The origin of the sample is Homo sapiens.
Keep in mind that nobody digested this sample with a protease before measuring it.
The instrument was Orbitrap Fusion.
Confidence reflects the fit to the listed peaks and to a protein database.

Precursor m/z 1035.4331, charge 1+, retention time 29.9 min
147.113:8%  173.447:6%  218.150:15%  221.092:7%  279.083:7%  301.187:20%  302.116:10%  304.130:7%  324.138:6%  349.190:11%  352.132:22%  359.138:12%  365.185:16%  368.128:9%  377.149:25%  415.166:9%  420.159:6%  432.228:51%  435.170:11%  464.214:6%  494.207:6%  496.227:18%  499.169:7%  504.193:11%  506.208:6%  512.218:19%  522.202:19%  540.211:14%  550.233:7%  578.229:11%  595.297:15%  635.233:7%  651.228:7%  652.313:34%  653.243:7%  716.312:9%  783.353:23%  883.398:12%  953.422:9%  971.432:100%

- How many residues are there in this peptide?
  9 residues in total.

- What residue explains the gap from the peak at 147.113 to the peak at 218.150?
  That is a gap of 71.037, so it matches alanine (A) (residue mass 71.037).

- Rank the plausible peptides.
  STMGYMM[+15.9949]AK
Reliability: highly likely, 95%
Next best: none close

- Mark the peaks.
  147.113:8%[y1]  173.447:6%[none]  218.150:15%[y2]  221.092:7%[none]  279.083:7%[none]  301.187:20%[y3-CH4SO]  302.116:10%[none]  304.130:7%[none]  324.138:6%[none]  349.190:11%[none]  352.132:22%[int MGY]  359.138:12%[b4-H2O]  365.185:16%[y3]  368.128:9%[none]  377.149:25%[b4]  415.166:9%[none]  420.159:6%[none]  432.228:51%[y4-CH4SO]  435.170:11%[none]  464.214:6%[none]  494.207:6%[none]  496.227:18%[y4]  499.169:7%[int GYMM[+15.9949]]  504.193:11%[none]  506.208:6%[none]  512.218:19%[a5]  522.202:19%[b5-H2O]  540.211:14%[b5]  550.233:7%[none]  578.229:11%[none]  595.297:15%[none]  635.233:7%[none]  651.228:7%[none]  652.313:34%[y6-CH4SO]  653.243:7%[b6-H2O]  716.312:9%[y6]  783.353:23%[y7-CH4SO]  883.398:12%[none]  953.422:9%[none]  971.432:100%[parent-CH4SO]

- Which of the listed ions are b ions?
  b4 and b5.